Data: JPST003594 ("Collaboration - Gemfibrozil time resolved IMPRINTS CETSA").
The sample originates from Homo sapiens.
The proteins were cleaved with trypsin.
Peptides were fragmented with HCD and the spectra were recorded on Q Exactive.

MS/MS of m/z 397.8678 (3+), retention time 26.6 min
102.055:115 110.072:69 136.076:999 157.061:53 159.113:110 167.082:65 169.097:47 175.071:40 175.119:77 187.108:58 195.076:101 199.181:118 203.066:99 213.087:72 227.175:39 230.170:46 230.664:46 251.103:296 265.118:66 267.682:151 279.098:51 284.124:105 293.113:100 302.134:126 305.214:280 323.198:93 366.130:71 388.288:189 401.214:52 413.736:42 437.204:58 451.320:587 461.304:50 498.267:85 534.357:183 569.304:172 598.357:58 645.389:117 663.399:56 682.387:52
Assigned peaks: 136.076 [immonium Y] | 451.320 [y1] | 251.103 [internal-DY-CO] | 305.214 [tag ion] | 534.357 [y2-CH4SO] | 302.134 [b3] | 102.055 [immonium E] | 159.113 [a2] | 284.124 [b3-H2O] | 293.113 [internal-YE] | 203.066 [internal-SD] | 366.130 [internal-SDY] | 265.118 [internal-YE-CO] | 598.357 [y2] | 187.108 [b2] | 663.399 [y3-CH4SO] | 279.098 [internal-DY] | 169.097 [b2-H2O] | 175.071 [internal-SD-CO]
Top hit: VSDYEM[Oxidation]K[TMTpro]
Reliability: 0.98
Other contenders: none
Modified residues: oxidation on M6 and a TMTpro tag on K7
Molecular formula: C45[13C]7H83N9[15N]2O18S
Theoretical neutral mass: 1190.5814 Da
Explained intensity: 66%
Backbone bonds with an ion: 4 of 6
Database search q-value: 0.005
Source protein: Proliferating cell nuclear antigen (PCNA, P12004)
Location: 111-117
Neutral mass: 1190.582 Da